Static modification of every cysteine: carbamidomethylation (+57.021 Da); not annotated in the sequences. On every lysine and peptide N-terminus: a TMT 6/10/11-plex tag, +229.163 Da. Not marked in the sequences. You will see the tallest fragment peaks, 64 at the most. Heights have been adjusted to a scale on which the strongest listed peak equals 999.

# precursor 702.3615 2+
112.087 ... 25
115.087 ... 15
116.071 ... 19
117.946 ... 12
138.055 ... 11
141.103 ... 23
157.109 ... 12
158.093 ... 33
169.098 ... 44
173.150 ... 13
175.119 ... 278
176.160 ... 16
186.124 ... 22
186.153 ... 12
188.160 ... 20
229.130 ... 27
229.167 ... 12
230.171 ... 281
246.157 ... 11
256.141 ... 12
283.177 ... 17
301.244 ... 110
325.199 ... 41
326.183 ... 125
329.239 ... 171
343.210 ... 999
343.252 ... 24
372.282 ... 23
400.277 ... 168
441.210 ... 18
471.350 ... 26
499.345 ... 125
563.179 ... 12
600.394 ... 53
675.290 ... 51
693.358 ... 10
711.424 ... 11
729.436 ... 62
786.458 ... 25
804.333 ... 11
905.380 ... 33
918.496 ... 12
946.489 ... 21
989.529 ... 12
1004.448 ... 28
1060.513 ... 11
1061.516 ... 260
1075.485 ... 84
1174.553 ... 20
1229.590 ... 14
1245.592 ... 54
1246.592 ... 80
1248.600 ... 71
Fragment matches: 343.210 y(3) | 230.171 whole tag | 175.119 y(1) | 1061.516 b(8) | 329.239 b(1) | 400.277 b(2) | 326.183 y(3)-NH3 | 499.345 b(3) | 301.244 a(1) | 1075.485 y(10) | 729.436 b(5) | 600.394 b(4) | 675.290 y(6) | 169.098 int(PA) | 325.199 y(3)-H2O | 905.380 y(8) | 158.093 y(1)-NH3 | 1004.448 y(9) | 229.130 y(2)-NH3 | 471.350 a(3) | 786.458 b(6) | 112.087 Imm-R-NH3 | 141.103 int(PA-CO) | 372.282 a(2) | 946.489 b(7) | 441.210 y(4)-NH3 | 918.496 a(7) | 157.109 y(1)-H2O | 804.333 y(7) | 246.157 y(2) | 711.424 b(5)-H2O | 693.358 p-H2O++
What it could be:
- VAVTEGCDPAR (secure)
Modified residues: only the fixed ones
Formula: C55[13C]4H99N16[15N]O20S
Monoisotopic mass: 1402.7078 Da
Explained intensity: 87%
Cleavages seen: 10 of 10
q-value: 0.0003
From protein: Filamin A (flna, I3KN85)
Position in protein: 1256-1266
Taxon: Oreochromis niloticus
Observed mass: 1402.708 Da

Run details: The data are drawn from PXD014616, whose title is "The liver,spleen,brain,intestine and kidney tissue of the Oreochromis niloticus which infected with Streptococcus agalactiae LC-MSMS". Sample source (organism): Oreochromis niloticus niloticus. Nile tilapia were infected with a virulent Streptococcus agalactiae strain (HN016) or its attenuated passage-derived strain (YM001), alongside uninfected controls, to study how the pathogen causes acute meningitis. Host tissues were analysed by TMT-labelled quantitative proteomics with high-pH peptide fractionation. The sample: fraction: 5. enzyme=trypsin. MS instrument: Q Exactive | fragmentation: HCD.